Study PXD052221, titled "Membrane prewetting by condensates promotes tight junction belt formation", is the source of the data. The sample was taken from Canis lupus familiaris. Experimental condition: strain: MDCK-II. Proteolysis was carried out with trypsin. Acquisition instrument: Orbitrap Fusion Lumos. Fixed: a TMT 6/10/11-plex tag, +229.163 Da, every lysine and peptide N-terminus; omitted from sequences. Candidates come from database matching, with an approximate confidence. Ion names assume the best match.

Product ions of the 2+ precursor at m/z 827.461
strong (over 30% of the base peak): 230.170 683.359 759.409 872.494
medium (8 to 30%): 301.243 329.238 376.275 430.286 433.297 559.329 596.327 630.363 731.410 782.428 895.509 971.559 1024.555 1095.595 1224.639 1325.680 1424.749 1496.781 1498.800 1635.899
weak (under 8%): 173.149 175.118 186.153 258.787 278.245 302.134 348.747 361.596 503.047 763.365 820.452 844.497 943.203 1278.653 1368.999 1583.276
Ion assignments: 376.28 y1; 433.30 y2; 596.33 y3; 683.36 y4; 782.43 y5; 895.51 y6; 1024.56 y7; 1095.60 y8; 1224.64 y9; 1325.68 y10; 329.24 b1; 430.29 b2; 559.33 b3; 630.36 b4; 759.41 b5; 872.49 b6; 971.56 b7; 1278.65 b10; 301.24 a1; 731.41 a5; 844.50 a6; 302.13 internal-TEA; 230.17 tag ion
Best match: VTEAEIVSM(+31.99)GK
Confidence: 90%
Alternatives: none
Modified residues: dioxidation on M9
Formula: C65[13C]8H126N14[15N]2O24S
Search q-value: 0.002
Protein: Filamin B (FLNB, A0A8C0PEU4)
Protein positions: 2171-2181